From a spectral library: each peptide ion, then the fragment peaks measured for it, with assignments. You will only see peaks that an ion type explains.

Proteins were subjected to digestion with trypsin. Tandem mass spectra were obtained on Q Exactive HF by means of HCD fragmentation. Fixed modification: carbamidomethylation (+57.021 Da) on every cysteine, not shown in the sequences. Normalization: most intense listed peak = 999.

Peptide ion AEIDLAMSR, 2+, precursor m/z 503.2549
(102.055 334) [immonium E]
(173.092 878) [a2]
(175.120 271) [y1]
(201.087 999) [b2]
(245.124 42) [y2-NH3]
(300.155 87) [internal DLA]
(376.166 37) [y3-NH3]
(393.190 171) [y3]
(429.194 44) [b4]
(464.229 557) [y4]
(577.312 679) [y5]
(692.337 875) [y6]
(805.424 628) [y7]
Certainty: 99%

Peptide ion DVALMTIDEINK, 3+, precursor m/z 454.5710
(104.053 186) [immonium M]
(129.102 416) [y1-H2O]
(130.086 51) [y1-NH3]
(147.113 102) [y1]
(157.133 293) [internal AL-CO]
(185.128 177) [internal AL]
(187.108 999) [a2]
(215.102 386) [b2]
(217.082 54) [internal DE-CO]
(245.076 217) [internal DE]
(261.155 424) [y2]
(286.139 550) [b3]
(374.239 88) [y3]
(399.220 178) [b4]
(503.282 157) [y4]
(618.311 554) [y5]
(731.397 90) [y6]
(832.446 75) [y7]
(963.479 73) [y8]
Certainty: 99%

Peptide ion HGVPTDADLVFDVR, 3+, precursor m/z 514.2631
(110.072 100) [immonium H]
(120.081 999) [immonium F]
(175.119 263) [y1]
(274.187 432) [y2]
(294.154 85) [b3]
(385.170 290) [internal PTDA]
(389.212 75) [y3]
(536.282 352) [y4]
(635.346 112) [y5]
(793.342 245) [b8]
Certainty: 99%

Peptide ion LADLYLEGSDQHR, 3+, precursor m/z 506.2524
(101.071 172) [immonium Q]
(102.055 83) [immonium E]
(110.072 93) [immonium H]
(136.076 999) [immonium Y]
(157.134 469) [a2]
(175.118 355) [y1]
(185.128 268) [b2]
(300.155 389) [b3]
(392.182 105) [internal DLY]
(440.240 80) [y3]
(552.756 66) [y9++]
(699.312 662) [y6]
(828.358 471) [y7]
(941.434 284) [y8]
(1104.505 63) [y9]
Certainty: 99%

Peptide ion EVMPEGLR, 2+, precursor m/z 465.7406
(102.055 147) [a1]
(104.053 342) [immonium M]
(175.119 310) [y1]
(201.123 581) [a2]
(211.107 81) [b2-H2O]
(229.117 300) [b2]
(286.164 495) [y5++]
(288.204 108) [y2]
(345.221 135) [y3]
(474.268 179) [y4]
(571.319 999) [y5]
(702.357 253) [y6]
Certainty: 99%